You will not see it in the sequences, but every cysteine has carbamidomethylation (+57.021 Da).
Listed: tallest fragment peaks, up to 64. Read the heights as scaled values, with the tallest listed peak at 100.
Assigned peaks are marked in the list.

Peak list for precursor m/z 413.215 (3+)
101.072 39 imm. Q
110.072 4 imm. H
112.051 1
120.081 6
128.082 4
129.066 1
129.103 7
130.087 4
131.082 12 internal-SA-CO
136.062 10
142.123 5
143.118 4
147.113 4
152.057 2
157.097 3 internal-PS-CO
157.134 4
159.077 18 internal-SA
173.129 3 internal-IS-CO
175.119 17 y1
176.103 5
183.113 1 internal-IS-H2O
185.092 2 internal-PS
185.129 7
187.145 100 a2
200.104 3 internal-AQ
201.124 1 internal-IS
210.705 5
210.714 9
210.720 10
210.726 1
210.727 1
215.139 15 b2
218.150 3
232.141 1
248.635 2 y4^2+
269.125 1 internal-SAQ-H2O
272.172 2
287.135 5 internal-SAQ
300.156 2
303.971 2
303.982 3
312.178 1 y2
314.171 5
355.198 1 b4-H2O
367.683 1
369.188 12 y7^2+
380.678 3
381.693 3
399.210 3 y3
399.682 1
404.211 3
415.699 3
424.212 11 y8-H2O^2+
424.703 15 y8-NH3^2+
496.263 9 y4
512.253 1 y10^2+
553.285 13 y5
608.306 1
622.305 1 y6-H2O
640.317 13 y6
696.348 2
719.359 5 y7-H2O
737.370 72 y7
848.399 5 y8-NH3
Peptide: TISAQPSGPSHR
P(correct): 99%
Close rivals: n/a
Mods: none
Elemental formula: C51H84N18O18
Monoisotopic mass: 1236.6211 Da
Bond coverage: 8 of 11
From protein: Membrane-associated phosphatidylinositol transfer protein 2 (Pitpnm2, Q6ZPQ6)
Measured neutral mass: 1236.623 Da
Order not shown by the fragments: T1-I2, S3-Q5

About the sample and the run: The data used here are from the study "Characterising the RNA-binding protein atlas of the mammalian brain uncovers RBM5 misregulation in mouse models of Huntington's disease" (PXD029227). Source organism: Mus musculus. Sample details: material: brain hemisphere dissociated cells; genotype: wild type (R6/2 littermate); treatment: UV cross-linked (254 nm); extract: oligo(dT) pull-down of RNA-bound peptides; method: Q Exactive HF, C18 nanoLC, DDA. The digest was prepared with trypsin. Fragmentation was carried out by HCD.